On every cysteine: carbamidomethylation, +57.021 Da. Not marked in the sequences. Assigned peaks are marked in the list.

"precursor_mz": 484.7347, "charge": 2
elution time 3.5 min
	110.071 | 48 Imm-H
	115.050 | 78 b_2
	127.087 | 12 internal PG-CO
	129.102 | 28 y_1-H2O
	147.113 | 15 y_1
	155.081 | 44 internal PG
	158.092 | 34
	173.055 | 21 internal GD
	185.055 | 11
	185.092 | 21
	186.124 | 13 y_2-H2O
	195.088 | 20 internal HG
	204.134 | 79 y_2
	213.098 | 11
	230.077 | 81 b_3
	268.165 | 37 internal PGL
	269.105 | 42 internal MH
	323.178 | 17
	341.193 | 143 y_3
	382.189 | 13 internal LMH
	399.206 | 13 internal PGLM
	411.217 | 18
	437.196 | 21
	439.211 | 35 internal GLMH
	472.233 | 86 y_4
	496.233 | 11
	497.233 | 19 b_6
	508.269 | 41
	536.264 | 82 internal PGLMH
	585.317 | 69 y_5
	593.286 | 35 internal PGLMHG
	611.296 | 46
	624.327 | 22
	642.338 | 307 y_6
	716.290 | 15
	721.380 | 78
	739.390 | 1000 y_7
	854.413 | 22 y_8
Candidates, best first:
  GGDPGLMHGK (prob. 99%)
Modified residues: none; Chemical formula: C40H65N13O13S; Mass error: +0.3 ppm; Observed mass: 967.455 Da; Residues the ladder does not order: none

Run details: Enzymatic digestion was performed using trypsin. Acquisition was done on Orbitrap Fusion Lumos.